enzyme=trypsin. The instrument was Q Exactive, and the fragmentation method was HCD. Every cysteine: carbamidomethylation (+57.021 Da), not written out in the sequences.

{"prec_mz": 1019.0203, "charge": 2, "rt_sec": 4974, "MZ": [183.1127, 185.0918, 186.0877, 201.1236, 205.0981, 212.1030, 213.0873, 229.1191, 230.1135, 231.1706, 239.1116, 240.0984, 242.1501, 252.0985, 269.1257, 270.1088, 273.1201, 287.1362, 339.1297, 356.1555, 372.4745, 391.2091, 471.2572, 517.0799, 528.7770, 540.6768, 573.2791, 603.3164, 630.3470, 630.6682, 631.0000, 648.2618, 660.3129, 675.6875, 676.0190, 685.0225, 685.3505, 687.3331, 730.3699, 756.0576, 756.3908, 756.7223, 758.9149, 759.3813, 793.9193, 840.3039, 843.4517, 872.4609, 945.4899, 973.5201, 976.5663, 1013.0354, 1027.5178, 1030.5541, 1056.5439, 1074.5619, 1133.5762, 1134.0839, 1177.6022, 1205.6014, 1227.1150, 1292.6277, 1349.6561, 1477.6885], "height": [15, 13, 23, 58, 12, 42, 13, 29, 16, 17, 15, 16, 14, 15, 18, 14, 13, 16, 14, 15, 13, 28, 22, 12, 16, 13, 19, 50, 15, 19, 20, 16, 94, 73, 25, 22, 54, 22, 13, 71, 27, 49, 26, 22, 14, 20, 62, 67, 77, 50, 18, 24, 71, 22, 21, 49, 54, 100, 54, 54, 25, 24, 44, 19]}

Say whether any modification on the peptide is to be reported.
No modification to report.

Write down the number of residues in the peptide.
A total of 19 residues.

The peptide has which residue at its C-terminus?
L/I, leucine or isoleucine.

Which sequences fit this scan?
1. AYRPGDVLTTMSGQTVEVL (firm, 99%)

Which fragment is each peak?
  231.1706 y2
  391.2091 b3
  660.3129 b6
  759.3813 b7
  872.4609 b8
  973.5201 b9
  1074.5619 b10
  1205.6014 b11
  1292.6277 b12
  1349.6561 b13
  1056.5439 b10-H2O
  528.7770 b10-H2O^2
  1177.6022 a11
  269.1257 internal GQT-H2O
  270.1088 internal PGD
  273.1201 internal SGQ
  287.1362 internal GQT

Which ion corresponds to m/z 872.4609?
The ion observed at m/z 872.4609 is b8. It represents the first 8 residues (AYRPGDVL), charge 1+.

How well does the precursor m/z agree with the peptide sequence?
The calculated value is m/z 1019.0197, and the resulting error is +0.6 ppm.